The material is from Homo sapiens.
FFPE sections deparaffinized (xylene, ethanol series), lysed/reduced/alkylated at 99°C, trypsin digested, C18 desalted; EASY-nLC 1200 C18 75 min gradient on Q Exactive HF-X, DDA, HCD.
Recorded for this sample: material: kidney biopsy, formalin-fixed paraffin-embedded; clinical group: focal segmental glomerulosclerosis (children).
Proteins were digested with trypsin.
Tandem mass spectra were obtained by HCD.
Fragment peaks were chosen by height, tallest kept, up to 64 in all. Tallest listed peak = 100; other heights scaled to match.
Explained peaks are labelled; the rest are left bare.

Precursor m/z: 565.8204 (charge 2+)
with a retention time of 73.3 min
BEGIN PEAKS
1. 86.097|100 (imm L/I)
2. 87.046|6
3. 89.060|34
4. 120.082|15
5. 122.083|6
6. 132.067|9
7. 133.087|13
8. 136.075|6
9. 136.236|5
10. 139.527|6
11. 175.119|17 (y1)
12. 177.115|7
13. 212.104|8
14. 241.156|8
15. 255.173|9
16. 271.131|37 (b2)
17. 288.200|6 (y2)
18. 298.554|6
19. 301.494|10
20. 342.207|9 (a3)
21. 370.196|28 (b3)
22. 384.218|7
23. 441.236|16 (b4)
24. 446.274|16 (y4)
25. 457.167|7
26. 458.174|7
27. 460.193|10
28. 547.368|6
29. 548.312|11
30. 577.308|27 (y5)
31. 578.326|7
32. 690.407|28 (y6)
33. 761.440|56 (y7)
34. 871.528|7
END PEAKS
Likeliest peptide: [+27.9949]-ELVALMSAIR (probable, 90%)
Modifications: formylation on the N-terminus
Chemical formula: C49H87N13O15S
Precursor mass error: +8.6 ppm
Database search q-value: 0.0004
Measured neutral mass: 1129.626 Da